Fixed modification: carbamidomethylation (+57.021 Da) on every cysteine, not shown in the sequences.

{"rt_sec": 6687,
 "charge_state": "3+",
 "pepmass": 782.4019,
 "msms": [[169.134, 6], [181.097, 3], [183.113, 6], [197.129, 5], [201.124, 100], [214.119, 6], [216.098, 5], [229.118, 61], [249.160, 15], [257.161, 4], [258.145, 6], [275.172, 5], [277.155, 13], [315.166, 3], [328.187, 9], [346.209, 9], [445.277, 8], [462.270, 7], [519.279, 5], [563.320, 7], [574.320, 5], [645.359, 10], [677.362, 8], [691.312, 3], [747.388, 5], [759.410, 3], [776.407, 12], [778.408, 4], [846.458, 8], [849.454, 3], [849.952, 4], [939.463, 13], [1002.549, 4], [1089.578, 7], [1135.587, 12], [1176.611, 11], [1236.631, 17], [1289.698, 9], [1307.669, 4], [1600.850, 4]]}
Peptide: unidentified

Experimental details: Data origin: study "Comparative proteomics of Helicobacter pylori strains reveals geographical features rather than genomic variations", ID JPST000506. The sample: organism: Helicobacter pylori. Digestion of the proteins employed trypsin.